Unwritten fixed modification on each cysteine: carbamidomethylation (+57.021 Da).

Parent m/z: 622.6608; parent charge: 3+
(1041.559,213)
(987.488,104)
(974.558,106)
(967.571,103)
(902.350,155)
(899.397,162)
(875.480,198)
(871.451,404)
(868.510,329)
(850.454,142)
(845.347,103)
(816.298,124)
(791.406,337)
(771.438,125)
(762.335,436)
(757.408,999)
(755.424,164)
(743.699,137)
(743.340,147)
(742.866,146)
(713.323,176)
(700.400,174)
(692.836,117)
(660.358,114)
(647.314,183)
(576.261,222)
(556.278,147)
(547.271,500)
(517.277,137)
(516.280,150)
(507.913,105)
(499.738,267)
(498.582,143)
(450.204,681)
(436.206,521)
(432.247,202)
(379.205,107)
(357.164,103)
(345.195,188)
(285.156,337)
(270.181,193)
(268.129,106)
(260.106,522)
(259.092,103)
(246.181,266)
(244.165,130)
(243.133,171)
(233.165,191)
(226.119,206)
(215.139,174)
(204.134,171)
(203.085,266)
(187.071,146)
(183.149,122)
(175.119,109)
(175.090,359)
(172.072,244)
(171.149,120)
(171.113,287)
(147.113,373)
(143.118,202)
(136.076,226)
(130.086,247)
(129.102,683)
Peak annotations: 147.11 y1, 246.18 y2, 755.42 y6, 868.51 y7, 967.57 y8, 647.31 b5, 762.34 b6, 899.40 b7, 450.20 b7++, 499.74 b8++, 556.28 b9++, 692.84 b11++, 129.10 y1-H2O, 130.09 y1-NH3, 547.27 b9-H2O++
Possible sequences:
- FRLDDDHVILCHVVK (prob. 99%)
Chemical formula: C83H132N24O23S
Calculated mass: 1864.9618 Da
Intensity explained: 31%
Backbone bonds with an ion: 8 of 14
Source protein: UspA domain-containing protein (NEMVEDRAFT_v1g237410, A7SPH1)
Organism: Nematostella vectensis
Observed mass: 1864.961 Da
Order not shown by the fragments: F1-D5, L10-C11, H12-V13

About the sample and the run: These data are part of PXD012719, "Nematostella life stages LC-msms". Material from Nematostella vectensis was analysed. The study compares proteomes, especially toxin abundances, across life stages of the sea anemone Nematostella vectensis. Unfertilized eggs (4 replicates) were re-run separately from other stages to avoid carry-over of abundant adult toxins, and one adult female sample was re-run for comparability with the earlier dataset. Protease used: trypsin. Fragmentation: HCD; instrument: Q Exactive.